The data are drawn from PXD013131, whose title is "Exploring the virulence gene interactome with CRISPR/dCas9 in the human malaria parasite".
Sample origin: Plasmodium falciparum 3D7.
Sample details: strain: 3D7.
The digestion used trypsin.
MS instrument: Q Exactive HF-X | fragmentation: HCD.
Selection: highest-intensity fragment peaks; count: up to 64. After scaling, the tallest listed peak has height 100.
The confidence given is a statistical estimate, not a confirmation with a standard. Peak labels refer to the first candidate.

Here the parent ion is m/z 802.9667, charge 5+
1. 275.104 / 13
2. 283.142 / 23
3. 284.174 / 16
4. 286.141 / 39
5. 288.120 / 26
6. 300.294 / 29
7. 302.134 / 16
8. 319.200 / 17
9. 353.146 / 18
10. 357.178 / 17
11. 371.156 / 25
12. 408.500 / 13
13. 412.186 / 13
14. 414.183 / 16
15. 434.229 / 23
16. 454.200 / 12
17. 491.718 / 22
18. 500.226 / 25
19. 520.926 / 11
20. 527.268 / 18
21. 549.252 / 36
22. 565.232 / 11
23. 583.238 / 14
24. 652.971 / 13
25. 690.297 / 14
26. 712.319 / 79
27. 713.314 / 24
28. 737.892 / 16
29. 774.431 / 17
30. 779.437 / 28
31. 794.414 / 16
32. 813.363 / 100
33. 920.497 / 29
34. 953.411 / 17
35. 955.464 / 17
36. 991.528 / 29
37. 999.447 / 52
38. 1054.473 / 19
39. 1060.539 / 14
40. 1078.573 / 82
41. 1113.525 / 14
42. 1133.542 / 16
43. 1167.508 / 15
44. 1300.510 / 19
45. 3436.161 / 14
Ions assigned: y3 +ATK = 319.200; y4 +D = 434.229; y5 +D = 549.252; y6 +Y = 712.319; y7 +T = 813.363; y8 +W = 999.447; y8++ = 500.226; b3 +GET = 288.120; b7 = 690.297; y8-NH3++ = 491.718; y10-H2O = 1167.508; b4-H2O = 371.156; internal AVD = 286.141; internal TEA = 302.134; internal AVDA = 357.178
Candidate: GETTTEAVDAATAEKVFKQYANDNGVDGEWTYDDATK
Reliability: 90%
Other contenders: nothing close
PTMs: none | Molecular formula: C172H256N44O67 | Bond coverage: 8 of 36 | Source protein: Immunoglobulin G-binding protein G (spg, P06654) | Measured neutral mass: 4009.797 Da